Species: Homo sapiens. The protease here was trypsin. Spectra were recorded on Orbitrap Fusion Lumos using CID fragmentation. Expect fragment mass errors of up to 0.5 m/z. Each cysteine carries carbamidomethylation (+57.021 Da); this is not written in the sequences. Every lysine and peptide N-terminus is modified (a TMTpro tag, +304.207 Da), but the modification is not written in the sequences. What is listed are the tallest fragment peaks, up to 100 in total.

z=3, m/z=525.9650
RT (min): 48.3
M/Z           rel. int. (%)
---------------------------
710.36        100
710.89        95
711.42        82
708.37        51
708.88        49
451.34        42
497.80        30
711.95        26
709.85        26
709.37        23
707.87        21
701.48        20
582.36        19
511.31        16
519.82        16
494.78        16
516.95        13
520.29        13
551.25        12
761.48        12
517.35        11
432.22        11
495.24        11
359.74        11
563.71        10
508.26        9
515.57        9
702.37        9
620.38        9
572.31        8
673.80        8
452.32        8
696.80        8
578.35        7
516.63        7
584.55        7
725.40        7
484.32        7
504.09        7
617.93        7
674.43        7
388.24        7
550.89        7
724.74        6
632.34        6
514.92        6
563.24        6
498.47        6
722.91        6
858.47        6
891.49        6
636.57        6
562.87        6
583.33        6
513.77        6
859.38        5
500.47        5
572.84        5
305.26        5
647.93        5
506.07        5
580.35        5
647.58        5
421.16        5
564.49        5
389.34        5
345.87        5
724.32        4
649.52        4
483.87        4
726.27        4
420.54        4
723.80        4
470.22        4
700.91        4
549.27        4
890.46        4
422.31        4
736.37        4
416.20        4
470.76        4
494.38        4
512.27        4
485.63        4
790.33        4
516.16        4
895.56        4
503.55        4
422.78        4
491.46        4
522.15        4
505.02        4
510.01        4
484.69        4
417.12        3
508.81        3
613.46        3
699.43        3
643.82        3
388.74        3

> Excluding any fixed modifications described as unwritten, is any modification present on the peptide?
The answer is no.

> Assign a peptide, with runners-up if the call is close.
RQEFEMK, highly likely

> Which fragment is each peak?
- 359.74: b(3)²⁺
- 451.34: y(1)
- 452.32: y(1) M+1
- 497.80: b(5)²⁺
- 520.29: precursor-H2O³⁺
- 563.71: b(6)²⁺
- 572.31: b(2)-NH3
- 582.36: y(2)
- 583.33: y(2) M+1
- 701.48: b(3)-NH3
- 702.37: b(3)-NH3 M+1
- 858.47: y(4)

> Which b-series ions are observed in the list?
b3, b5 and b6.

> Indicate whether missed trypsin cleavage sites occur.
The missed-cleavage count is 1, with no cut after R1.

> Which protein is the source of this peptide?
Alpha-2-macroglobulin (A2M, Q7SIH1, Bos taurus), residues 313 to 319.